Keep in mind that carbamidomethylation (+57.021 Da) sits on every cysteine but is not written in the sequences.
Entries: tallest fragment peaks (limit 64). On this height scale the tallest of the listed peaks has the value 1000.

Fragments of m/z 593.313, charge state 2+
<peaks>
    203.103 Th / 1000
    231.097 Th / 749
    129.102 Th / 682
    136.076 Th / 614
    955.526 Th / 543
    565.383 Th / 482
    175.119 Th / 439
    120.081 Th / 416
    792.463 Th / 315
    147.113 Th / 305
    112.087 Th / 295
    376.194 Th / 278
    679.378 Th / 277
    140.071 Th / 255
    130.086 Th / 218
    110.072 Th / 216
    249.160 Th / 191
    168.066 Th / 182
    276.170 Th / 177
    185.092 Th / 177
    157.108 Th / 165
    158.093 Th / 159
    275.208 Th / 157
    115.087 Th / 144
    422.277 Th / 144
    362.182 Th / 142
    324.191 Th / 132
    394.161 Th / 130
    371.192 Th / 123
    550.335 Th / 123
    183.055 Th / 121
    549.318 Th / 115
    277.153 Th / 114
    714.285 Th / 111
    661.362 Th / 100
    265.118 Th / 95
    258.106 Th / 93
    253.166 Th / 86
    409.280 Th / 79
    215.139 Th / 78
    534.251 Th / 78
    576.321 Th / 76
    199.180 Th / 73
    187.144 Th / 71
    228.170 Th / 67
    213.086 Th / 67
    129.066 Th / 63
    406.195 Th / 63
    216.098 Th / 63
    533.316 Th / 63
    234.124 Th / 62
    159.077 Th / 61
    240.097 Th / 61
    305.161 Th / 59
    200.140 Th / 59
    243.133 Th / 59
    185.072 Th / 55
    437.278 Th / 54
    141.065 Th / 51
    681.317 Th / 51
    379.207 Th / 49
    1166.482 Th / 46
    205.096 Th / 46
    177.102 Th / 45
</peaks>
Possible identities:
* TEYLEQFKK (firm)
Elemental formula: C55H84N12O17
Theoretical neutral mass: 1184.6077 Da
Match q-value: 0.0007
Order not shown by the fragments: T1-E2
Fragment annotation: 147.11 is y_1 +K, 275.21 is y_2 +K, 422.28 is y_3 +F, 550.34 is y_4 +Q, 679.38 is y_5 +E, 792.46 is y_6 +L, 955.53 is y_7 +Y, 231.10 is b_2 +TE, 394.16 is b_3 +Y, 129.10 is y_1-H2O, 130.09 is y_1-NH3, 661.36 is y_5-H2O, 213.09 is b_2-H2O, 203.10 is a_2, 215.14 is int(LE-CO), 240.10 is int(EQ-H2O), 243.13 is int(LE), 249.16 is int(YL-CO), 258.11 is int(EQ), 276.17 is int(FK), 277.15 is int(YL), 371.19 is int(LEQ), 406.20 is int(EYL), 120.08 is imm. F, 136.08 is imm. Y

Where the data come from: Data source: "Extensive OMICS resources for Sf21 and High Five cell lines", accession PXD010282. The study's record names Spodoptera frugiperda and Trichoplusia ni. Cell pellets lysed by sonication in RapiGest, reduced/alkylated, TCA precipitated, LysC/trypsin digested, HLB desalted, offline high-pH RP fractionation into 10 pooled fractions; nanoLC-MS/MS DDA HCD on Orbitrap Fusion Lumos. The proteins underwent trypsin digestion. Fragment peaks have been charge-reduced to 1+ wherever their charge could be determined.